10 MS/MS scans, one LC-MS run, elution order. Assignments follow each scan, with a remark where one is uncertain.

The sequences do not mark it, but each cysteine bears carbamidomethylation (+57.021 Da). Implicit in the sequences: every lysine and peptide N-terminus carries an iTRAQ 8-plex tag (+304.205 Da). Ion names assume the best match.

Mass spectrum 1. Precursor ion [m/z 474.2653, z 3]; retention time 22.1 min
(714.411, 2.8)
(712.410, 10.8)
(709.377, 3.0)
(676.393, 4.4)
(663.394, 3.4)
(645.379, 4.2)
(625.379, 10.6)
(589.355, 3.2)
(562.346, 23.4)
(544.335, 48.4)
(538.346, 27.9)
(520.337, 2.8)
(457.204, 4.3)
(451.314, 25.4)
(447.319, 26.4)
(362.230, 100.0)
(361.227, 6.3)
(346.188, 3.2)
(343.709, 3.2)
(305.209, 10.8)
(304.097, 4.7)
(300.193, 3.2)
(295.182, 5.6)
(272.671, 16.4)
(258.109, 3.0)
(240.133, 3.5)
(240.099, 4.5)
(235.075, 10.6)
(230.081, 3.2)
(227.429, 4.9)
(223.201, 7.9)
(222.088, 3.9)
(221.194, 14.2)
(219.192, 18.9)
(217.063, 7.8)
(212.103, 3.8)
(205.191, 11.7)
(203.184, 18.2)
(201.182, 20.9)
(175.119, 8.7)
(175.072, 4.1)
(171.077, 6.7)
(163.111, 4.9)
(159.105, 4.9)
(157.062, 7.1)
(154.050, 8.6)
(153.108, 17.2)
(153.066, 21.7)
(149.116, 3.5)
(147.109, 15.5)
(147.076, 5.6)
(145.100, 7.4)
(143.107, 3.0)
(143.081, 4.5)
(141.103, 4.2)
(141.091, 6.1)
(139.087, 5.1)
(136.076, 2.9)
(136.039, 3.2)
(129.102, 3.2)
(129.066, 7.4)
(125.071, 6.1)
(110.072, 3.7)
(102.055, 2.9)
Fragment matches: 451.314 is y1 | 538.346 is y2 | 625.379 is y3 | 712.410 is y4 | 362.230 is b1 | 562.346 is b3 | 709.377 is b4 | 520.337 is y2-H2O | 544.335 is b3-H2O | 645.379 is b4-CH4SO | 447.319 is a2 | 147.076 is int(SS-CO) | 175.072 is int(SS) | 217.063 is int(SM[Oxidation]-H2O) | 235.075 is int(SM[Oxidation]) | 305.209 is tag ion
Proposed peptides:
1. GISM[Oxidation]SSSK: almost certain
Mods: oxidation on M4; Calculated monoisotopic mass: 1419.7853 Da; Backbone bonds with an ion: 6 of 7; Precursor neutral mass: 1419.774 Da

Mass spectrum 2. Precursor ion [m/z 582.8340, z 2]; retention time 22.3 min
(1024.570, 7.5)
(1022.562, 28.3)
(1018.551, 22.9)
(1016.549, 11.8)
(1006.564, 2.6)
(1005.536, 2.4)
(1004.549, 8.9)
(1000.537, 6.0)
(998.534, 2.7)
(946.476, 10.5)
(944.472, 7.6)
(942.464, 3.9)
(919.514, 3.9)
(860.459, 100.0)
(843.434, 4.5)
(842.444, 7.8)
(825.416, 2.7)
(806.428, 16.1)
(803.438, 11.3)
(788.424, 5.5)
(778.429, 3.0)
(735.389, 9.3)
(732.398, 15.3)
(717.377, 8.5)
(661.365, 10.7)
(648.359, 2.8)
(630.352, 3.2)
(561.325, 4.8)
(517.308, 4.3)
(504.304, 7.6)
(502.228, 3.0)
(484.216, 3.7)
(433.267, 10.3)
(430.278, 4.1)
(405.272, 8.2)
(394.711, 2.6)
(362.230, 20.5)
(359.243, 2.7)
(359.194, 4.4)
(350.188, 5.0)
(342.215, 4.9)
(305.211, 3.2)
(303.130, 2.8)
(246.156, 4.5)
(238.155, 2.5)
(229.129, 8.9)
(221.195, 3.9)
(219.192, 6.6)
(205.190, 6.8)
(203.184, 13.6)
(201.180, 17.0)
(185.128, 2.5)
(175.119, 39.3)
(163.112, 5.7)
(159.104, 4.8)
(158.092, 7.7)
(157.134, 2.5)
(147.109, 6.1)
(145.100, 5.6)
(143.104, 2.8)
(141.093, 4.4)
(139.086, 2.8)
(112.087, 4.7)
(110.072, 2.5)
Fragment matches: 175.119 is y1 | 246.156 is y2 | 359.243 is y3 | 430.278 is y4 | 517.308 is y5 | 661.365 is y7 | 732.398 is y8 | 803.438 is y9 | 362.230 is b1 | 433.267 is b2 | 504.304 is b3 | 561.325 is b4 | 648.359 is b5 | 735.389 is b6 | 806.428 is b7 | 919.514 is b8 | 158.092 is y1-NH3 | 229.129 is y2-NH3 | 342.215 is y3-NH3 | 630.352 is b5-H2O | 717.377 is b6-H2O | 788.424 is b7-H2O | 405.272 is a2 | 778.429 is a7 | 303.130 is int(AGSS) | 359.194 is int(SSAL) | 112.087 is R-NH3 immonium | 305.211 is tag ion
Proposed peptides:
1. GAAGSSALAR: almost certain
Mods: only the fixed ones; Calculated monoisotopic mass: 1163.6565 Da; Backbone bonds with an ion: 9 of 9; Precursor neutral mass: 1163.653 Da

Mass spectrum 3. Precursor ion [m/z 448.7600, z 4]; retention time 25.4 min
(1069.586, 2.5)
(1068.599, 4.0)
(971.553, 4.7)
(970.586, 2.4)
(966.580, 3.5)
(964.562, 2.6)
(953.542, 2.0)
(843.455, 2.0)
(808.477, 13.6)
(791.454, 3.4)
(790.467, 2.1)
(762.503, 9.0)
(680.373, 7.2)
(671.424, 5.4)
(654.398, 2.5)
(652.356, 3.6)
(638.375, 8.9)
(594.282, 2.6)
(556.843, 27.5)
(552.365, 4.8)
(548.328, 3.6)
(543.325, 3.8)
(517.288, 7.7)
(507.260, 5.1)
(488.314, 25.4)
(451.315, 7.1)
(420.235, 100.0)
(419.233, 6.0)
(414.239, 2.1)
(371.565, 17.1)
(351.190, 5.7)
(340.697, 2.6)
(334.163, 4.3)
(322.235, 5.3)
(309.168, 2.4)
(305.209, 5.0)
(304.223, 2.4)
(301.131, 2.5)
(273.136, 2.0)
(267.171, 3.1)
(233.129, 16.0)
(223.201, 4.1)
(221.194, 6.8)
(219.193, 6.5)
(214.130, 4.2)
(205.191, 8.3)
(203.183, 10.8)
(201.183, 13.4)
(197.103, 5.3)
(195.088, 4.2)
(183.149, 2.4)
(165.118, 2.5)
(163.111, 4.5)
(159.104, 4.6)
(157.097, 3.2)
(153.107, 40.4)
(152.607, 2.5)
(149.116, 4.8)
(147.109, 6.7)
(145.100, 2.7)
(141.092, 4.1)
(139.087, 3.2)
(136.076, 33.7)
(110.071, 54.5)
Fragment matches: 451.315 is y1 | 552.365 is y2 | 762.503 is y4 | 488.314 is y6^2 | 556.843 is y7^2 | 371.565 is y7^3 | 638.375 is y8^2 | 420.235 is b1 | 517.288 is b2 | 548.328 is y7-NH3^2 | 507.260 is b6-NH3^2 | 652.356 is a3 | 195.088 is int(HG) | 214.130 is int(GR) | 301.131 is int(YH) | 110.071 is H immonium | 136.076 is Y immonium | 305.209 is tag ion
Proposed peptides:
1. DPYHGRPLTK: almost certain
Mods: only the fixed ones; Calculated monoisotopic mass: 1791.0253 Da; Backbone bonds with an ion: 7 of 9; Precursor neutral mass: 1791.011 Da

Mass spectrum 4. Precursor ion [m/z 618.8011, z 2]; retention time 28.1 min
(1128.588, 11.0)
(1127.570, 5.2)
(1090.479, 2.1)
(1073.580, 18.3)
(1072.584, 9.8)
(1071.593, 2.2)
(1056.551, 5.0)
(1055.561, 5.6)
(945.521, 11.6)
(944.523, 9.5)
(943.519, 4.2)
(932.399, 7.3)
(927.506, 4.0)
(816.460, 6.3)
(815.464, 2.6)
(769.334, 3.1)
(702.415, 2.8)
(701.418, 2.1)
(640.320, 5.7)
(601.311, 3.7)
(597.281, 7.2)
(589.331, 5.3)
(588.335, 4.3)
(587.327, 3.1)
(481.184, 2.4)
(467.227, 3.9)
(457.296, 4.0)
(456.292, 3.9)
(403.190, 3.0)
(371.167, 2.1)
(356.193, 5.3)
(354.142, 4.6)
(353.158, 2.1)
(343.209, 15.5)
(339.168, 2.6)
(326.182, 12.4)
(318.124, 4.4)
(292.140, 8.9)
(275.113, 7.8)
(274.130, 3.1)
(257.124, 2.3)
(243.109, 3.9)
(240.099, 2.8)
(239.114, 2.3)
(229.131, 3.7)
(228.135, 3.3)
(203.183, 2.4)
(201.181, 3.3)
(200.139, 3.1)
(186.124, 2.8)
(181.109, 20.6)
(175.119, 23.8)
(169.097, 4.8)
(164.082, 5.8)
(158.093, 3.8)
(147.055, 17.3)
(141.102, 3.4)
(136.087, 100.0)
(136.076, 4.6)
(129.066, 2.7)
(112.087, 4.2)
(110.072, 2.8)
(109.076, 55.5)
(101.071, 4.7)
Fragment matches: 175.119 is y1 | 597.281 is y4 | 769.334 is y6 | 640.320 is b3 | 158.093 is y1-NH3 | 318.124 is y2-NH3 | 481.184 is y3-NH3 | 112.087 is R-NH3 immonium | 136.076 is Y immonium
Proposed peptides:
1. YGDVYCR: more likely than not
Precursor neutral mass: 1235.588 Da

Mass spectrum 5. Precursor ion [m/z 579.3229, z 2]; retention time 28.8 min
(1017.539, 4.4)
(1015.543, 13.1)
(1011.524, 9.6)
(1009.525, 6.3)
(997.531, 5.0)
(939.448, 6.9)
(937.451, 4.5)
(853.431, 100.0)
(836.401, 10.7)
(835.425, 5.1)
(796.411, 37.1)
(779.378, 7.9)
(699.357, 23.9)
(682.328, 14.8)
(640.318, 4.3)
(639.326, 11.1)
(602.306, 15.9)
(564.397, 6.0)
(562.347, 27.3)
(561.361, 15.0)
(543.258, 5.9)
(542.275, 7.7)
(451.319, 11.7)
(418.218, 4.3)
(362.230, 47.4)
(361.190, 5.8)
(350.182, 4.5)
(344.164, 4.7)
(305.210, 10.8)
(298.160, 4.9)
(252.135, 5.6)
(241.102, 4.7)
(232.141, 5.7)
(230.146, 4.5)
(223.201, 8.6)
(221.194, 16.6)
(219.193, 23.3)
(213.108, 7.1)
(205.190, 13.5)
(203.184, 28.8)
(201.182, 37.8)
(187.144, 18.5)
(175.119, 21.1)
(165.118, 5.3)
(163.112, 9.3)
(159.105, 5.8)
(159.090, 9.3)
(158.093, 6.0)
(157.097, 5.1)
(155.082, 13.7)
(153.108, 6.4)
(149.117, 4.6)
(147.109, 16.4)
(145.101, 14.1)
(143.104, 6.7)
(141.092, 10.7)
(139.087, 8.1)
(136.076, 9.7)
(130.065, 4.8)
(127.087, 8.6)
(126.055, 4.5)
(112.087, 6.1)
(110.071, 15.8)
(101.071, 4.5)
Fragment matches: 175.119 is y1 | 232.141 is y2 | 418.218 is y3 | 602.306 is y5 | 699.357 is y6 | 350.182 is y6^2 | 796.411 is y7 | 362.230 is b1 | 158.093 is y1-NH3 | 682.328 is y6-NH3 | 779.378 is y7-NH3 | 112.087 is R-NH3 immonium | 159.090 is W immonium | 305.210 is tag ion
Proposed peptides:
1. GPPPSWGR: almost certain
Mods: only the fixed ones; Calculated monoisotopic mass: 1156.6296 Da; Backbone bonds with an ion: 6 of 7; Precursor neutral mass: 1156.631 Da

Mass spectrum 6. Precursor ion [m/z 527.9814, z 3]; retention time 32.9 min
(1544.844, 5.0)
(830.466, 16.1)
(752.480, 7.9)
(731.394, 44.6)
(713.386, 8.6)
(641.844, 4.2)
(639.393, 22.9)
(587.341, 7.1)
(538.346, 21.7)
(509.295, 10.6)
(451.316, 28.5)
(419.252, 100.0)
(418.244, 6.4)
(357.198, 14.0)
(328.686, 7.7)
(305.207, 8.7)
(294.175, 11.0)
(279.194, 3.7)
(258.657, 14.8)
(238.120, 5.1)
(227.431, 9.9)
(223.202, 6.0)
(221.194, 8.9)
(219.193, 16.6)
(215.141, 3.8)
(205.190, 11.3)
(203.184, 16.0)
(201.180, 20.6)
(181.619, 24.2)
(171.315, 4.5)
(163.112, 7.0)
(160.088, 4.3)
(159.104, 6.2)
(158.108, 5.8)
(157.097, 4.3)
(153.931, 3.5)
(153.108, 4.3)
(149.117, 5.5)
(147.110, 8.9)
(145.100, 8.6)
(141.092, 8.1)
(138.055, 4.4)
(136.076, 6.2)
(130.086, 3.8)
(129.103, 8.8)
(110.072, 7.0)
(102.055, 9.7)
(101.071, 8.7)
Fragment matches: 451.316 is y1 | 538.346 is y2 | 639.393 is y3 | 752.480 is y4 | 419.252 is b1 | 587.341 is b3 | 731.394 is b5 | 830.466 is b6 | 713.386 is b5-H2O | 129.103 is int(GV-CO) | 157.097 is int(GV)
Proposed peptides:
1. NPASGVLTSK: almost certain
Mods: only the fixed ones; Calculated monoisotopic mass: 1580.9347 Da; Backbone bonds with an ion: 7 of 9; Precursor neutral mass: 1580.922 Da

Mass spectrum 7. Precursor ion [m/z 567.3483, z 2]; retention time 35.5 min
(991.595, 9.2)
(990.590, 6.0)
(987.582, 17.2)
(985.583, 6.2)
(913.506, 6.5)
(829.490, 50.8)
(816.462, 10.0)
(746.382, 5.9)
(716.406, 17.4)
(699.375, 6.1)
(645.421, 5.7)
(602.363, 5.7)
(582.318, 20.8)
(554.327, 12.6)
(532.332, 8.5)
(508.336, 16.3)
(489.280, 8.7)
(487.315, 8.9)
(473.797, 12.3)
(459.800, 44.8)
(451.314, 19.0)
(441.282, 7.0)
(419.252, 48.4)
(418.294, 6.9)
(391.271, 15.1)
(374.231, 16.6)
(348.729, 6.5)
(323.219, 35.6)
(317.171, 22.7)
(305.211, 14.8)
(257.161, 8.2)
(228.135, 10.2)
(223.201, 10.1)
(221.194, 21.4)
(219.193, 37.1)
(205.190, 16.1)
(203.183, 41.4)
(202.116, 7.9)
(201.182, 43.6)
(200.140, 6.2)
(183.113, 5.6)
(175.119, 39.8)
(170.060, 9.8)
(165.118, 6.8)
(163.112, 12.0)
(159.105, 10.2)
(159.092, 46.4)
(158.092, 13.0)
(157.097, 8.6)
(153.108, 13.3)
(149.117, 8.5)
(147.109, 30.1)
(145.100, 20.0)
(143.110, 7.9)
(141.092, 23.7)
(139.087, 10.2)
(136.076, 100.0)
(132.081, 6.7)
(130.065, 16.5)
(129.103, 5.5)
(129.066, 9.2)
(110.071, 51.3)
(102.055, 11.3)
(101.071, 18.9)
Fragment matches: 175.119 is y1 | 489.280 is y4 | 602.363 is y5 | 716.406 is y6 | 418.294 is b1 | 532.332 is b2 | 645.421 is b3 | 158.092 is y1-NH3 | 257.161 is y2-NH3 | 699.375 is y6-NH3 | 101.071 is Q immonium | 305.211 is tag ion
Proposed peptides:
1. LNLSQVR: highly likely
Mods: only the fixed ones; Calculated monoisotopic mass: 1132.6871 Da; Backbone bonds with an ion: 4 of 6; Precursor neutral mass: 1132.682 Da

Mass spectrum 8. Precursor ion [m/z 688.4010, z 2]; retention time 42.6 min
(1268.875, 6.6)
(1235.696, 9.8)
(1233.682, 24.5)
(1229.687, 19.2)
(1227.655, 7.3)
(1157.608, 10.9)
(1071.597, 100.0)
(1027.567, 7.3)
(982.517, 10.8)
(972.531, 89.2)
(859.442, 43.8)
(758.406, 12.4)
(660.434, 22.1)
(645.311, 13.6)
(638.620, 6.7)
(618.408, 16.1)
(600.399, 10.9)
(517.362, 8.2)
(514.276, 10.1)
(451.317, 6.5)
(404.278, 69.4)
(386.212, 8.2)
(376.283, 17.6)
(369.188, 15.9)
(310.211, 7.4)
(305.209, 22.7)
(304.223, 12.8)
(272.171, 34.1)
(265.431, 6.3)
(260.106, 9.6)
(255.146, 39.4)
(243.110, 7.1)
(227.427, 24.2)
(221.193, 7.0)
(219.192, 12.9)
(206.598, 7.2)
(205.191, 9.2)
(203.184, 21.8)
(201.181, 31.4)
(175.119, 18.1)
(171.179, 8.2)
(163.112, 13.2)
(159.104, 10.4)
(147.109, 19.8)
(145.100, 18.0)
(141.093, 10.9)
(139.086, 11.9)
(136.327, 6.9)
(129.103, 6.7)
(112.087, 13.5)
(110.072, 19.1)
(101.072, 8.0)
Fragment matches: 175.119 is y1 | 272.171 is y2 | 386.212 is y3 | 514.276 is y4 | 645.311 is y5 | 758.406 is y6 | 859.442 is y7 | 972.531 is y8 | 404.278 is b1 | 517.362 is b2 | 618.408 is b3 | 255.146 is y2-NH3 | 369.188 is y3-NH3 | 600.399 is b3-H2O | 376.283 is a1 | 243.110 is int(QN) | 260.106 is int(MQ) | 101.072 is Q immonium | 112.087 is R-NH3 immonium | 305.209 is tag ion
Proposed peptides:
1. VITIMQNPR: almost certain
Mods: only the fixed ones; Calculated monoisotopic mass: 1374.7960 Da; Backbone bonds with an ion: 8 of 8; Precursor neutral mass: 1374.787 Da

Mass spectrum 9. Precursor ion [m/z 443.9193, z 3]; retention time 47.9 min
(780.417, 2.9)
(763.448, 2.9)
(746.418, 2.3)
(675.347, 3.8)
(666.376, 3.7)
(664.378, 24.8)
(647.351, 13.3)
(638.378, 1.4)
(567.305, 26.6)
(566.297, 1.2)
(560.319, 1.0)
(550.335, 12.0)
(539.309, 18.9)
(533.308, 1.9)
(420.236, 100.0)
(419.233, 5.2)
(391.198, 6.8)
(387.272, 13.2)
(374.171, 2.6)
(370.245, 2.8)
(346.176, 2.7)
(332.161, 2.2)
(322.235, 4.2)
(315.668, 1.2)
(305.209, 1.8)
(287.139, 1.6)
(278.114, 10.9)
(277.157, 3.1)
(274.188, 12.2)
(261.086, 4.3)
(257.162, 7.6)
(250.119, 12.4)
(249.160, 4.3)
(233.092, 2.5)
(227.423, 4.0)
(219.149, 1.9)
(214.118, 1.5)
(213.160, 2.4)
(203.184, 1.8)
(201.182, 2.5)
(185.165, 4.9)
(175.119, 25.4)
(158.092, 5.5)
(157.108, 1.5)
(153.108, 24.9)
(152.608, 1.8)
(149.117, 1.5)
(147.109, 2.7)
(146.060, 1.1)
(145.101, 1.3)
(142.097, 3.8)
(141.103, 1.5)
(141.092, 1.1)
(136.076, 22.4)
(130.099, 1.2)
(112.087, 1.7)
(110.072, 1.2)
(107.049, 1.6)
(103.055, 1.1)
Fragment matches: 175.119 is y1 | 274.188 is y2 | 387.272 is y3 | 550.335 is y4 | 664.378 is y5 | 763.448 is y6 | 420.236 is b1 | 567.305 is b2 | 666.376 is b3 | 780.417 is b4 | 157.108 is y1-H2O | 158.092 is y1-NH3 | 257.162 is y2-NH3 | 370.245 is y3-NH3 | 533.308 is y4-NH3 | 647.351 is y5-NH3 | 746.418 is y6-NH3 | 539.309 is a2 | 638.378 is a3 | 185.165 is int(LV-CO) | 213.160 is int(LV) | 214.118 is int(VN) | 249.160 is int(YL-CO) | 250.119 is int(NY-CO) | 277.157 is int(YL) | 278.114 is int(NY) | 391.198 is int(NYL) | 112.087 is R-NH3 immonium | 136.076 is Y immonium
Proposed peptides:
1. DFVNYLVR: almost certain
Mods: only the fixed ones; Calculated monoisotopic mass: 1328.7395 Da; Backbone bonds with an ion: 7 of 7; Precursor neutral mass: 1328.736 Da

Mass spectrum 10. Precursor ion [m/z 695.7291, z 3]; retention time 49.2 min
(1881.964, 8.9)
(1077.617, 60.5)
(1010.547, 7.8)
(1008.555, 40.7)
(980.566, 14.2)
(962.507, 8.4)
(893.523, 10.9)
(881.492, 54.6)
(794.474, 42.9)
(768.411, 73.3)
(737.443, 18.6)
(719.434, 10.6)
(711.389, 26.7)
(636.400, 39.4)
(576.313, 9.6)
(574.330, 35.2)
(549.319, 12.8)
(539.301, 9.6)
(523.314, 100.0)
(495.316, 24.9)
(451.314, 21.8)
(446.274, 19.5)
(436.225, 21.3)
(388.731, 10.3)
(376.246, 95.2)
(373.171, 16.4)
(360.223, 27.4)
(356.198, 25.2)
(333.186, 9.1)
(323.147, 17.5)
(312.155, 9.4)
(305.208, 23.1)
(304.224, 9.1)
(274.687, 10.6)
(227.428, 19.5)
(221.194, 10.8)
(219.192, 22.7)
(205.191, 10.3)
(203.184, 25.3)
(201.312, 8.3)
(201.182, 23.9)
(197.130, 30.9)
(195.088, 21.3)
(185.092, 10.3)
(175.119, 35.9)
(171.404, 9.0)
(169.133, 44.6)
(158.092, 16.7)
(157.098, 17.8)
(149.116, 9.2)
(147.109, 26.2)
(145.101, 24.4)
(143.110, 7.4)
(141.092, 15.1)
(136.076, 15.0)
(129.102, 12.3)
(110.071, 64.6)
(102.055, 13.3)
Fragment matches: 175.119 is y1 | 333.186 is y3 | 446.274 is y4 | 574.330 is y5 | 711.389 is y6 | 356.198 is y6^2 | 768.411 is y7 | 881.492 is y8 | 980.566 is y9 | 1077.617 is y10 | 539.301 is y10^2 | 376.246 is b1 | 523.314 is b2 | 636.400 is b3 | 737.443 is b4 | 794.474 is b5 | 893.523 is b6 | 1008.555 is b7 | 158.092 is y1-NH3 | 719.434 is b4-H2O | 495.316 is a2 | 129.102 is int(GV-CO) | 157.098 is int(GV) | 169.133 is int(PV-CO) | 195.088 is int(GH) | 197.130 is int(PV) | 312.155 is int(VDP) | 323.147 is int(GHQ) | 373.171 is int(TGVD) | 110.071 is H immonium
Proposed peptides:
1. AFLTGVDPVLGHQLSAR: almost certain
Mods: only the fixed ones; Calculated monoisotopic mass: 2084.1685 Da; Backbone bonds with an ion: 15 of 16; Precursor neutral mass: 2084.165 Da

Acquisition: Species of origin: Capra hircus. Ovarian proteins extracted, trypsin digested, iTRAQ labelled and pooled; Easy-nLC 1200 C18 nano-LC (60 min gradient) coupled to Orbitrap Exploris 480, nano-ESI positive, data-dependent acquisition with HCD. Recorded for this sample: strain: Anhui white goat; material: ovary; itraq mix: prepubertal and pubertal ovaries. enzyme=trypsin.